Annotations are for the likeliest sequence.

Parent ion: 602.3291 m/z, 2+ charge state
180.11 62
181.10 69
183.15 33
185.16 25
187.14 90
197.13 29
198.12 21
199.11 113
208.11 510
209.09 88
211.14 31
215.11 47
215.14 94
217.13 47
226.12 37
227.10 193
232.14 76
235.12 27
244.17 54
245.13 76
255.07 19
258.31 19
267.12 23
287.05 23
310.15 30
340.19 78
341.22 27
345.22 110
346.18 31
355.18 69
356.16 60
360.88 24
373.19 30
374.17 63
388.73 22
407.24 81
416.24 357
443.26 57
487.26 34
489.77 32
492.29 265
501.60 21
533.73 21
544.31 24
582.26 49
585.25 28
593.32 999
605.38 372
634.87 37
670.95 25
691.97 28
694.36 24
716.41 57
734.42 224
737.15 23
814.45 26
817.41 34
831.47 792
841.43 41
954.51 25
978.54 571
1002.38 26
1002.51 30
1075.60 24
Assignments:
232.14  y2
345.22  y3
492.29  y4
605.38  y5
734.42  y6
831.47  y7
416.24  y7++
978.54  y8
489.77  y8++
1075.60  y9
226.12  b2
373.19  b3
215.11  y2-NH3
716.41  y6-H2O
814.45  y7-NH3
407.24  y7-H2O++
208.11  b2-H2O
209.09  b2-NH3
355.18  b3-H2O
356.16  b3-NH3
582.26  b5-NH3
694.36  b6-H2O
841.43  b7-H2O
954.51  b8-H2O
198.12  a2
593.32  precursor-H2O++
199.11  PE-CO internal
217.13  PF-CO internal
227.10  PE internal
245.13  PF internal
340.19  PEL internal
374.17  FPE internal
487.26  FPEL internal
Candidate: QPFPELFLGR (prob. 0.99)
Elemental formula: C58H86N14O14; Theoretical neutral mass: 1202.6448 Da; Explained intensity: 84%; Bonds covered: 8 of 9; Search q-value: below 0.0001; Source protein: Glycosyltransferase (CT1415, Q8KCK0); Residues: 148-157; Measured neutral mass: 1202.644 Da; Residues whose order the peaks leave open: G9-R10

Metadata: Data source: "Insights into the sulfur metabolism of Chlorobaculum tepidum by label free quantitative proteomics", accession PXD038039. Derived from Chlorobaculum tepidum TLS. Experimental condition: material: whole cell lysate; time: 40 hours post incubation. enzyme=trypsin. Ions fragmented via HCD.